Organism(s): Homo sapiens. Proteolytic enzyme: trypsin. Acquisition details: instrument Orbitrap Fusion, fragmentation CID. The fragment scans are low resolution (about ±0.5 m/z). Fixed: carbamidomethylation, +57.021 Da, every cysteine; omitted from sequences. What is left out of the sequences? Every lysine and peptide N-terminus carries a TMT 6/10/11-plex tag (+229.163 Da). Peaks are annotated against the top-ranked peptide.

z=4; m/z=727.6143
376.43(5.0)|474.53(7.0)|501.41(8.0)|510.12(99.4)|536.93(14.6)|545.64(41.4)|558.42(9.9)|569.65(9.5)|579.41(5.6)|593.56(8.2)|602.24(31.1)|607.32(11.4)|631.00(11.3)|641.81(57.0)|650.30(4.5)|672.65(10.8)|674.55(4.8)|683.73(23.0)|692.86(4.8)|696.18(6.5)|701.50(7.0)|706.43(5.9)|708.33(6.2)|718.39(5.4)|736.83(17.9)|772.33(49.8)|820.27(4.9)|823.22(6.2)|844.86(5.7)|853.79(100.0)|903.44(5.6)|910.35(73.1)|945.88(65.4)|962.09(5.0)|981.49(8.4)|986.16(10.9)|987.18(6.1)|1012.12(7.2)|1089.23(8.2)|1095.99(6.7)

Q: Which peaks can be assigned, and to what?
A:
708.33: y5
823.22: y6
986.16: y7
672.65: y8^2
772.33: y10^2
853.79: y11^2
910.35: y12^2
945.88: y13^2
981.49: y14^2
1089.23: b8
683.73: b10^2
987.18: y7+i

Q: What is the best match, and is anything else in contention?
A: SQICDNAALYAQKYDEEFQR
How sure: near certain, 99%

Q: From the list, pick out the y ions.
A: y5, y6, y7, y8, y10, y11, y12, y13 and y14.

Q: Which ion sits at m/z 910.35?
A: The ion y12^2 gives the peak at m/z 910.35; it corresponds to the last 12 residues (LYAQKYDEEFQR), charge 2+.

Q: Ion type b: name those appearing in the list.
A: b8 and b10.